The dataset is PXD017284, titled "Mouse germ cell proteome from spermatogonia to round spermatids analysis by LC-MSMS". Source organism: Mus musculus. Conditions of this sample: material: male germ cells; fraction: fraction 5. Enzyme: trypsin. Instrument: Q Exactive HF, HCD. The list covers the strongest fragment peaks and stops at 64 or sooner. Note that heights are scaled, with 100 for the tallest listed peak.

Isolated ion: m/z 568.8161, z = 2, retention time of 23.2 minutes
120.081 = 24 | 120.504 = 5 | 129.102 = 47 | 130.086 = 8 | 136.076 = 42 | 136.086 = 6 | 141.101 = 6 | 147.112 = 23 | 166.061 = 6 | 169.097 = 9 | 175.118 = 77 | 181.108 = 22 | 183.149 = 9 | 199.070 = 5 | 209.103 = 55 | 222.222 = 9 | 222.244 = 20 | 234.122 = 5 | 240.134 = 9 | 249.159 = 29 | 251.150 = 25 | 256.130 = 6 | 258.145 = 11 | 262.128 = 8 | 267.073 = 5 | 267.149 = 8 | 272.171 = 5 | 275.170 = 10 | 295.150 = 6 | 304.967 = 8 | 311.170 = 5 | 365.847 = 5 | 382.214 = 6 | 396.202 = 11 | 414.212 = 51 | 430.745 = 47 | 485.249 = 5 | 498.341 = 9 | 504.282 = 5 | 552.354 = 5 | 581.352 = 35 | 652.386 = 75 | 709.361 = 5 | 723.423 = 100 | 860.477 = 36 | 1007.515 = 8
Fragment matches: {"y7": 723.423, "y1": 175.118, "y6": 652.386, "int. HA": 209.103, "b3": 414.212, "y8^2": 430.745, "immonium Y": 136.076, "y8": 860.477, "y5": 581.352, "a2": 249.159, "int. IH": 251.150, "int. HA-CO": 181.108, "b3-H2O": 396.202, "y2-NH3": 295.150, "b4": 485.249}
First choice: YIHAAGVIHR [99%]
PTMs: none | Chemical formula: C52H81N17O12 | Calculated monoisotopic mass: 1135.6251 Da | Mass error: -6.5 ppm | Share of listed intensity explained: 67% | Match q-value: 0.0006 | Neutral mass: 1135.618 Da